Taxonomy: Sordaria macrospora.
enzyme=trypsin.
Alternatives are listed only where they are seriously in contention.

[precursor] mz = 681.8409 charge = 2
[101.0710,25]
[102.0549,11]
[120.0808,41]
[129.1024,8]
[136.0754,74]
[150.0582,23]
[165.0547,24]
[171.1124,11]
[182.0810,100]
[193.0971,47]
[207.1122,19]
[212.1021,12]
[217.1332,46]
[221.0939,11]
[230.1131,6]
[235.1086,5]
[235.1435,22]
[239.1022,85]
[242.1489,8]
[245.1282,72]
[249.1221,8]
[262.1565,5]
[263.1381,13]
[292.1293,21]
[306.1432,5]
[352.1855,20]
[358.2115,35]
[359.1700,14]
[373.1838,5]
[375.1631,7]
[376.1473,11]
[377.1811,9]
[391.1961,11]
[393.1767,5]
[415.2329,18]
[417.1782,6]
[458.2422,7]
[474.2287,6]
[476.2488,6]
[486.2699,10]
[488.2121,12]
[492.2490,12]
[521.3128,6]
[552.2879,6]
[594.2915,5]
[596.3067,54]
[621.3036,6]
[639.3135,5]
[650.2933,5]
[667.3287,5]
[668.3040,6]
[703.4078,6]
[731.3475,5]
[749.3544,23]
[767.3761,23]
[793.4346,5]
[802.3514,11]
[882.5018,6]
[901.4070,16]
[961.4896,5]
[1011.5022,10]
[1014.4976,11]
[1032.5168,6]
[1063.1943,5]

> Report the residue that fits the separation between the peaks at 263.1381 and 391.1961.
The spacing comes out at 128.0580. That corresponds to glutamine (Q), residue mass 128.0586.

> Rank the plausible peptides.
  VYQTFGAPFLGY (99%)

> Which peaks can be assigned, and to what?
182.0810 = y1; 239.1022 = y2; 136.0754 = immonium Y; 245.1282 = b2-H2O; 596.3067 = y5; 120.0808 = immonium F; 358.2115 = internal PFL; 101.0710 = immonium Q; 767.3761 = b7; 749.3544 = b7-H2O; 235.1435 = a2; 292.1293 = internal YQ; 352.1855 = y3; 415.2329 = internal PFLG; 359.1700 = internal QTF-H2O; 263.1381 = b2; 492.2490 = b4; 212.1021 = internal QT-H2O; 221.0939 = y2-H2O; 171.1124 = internal LG; 391.1961 = b3; 1011.5022 = b9; 377.1811 = internal QTF; 249.1221 = internal TF; 375.1631 = internal YQT-H2O; 621.3036 = b5-H2O; 474.2287 = b4-H2O; 230.1131 = internal QT; 393.1767 = internal YQT; 373.1838 = b3-H2O; 306.1432 = internal TFG; 639.3135 = b5

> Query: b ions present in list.
b2, b3, b4, b5, b7 and b9.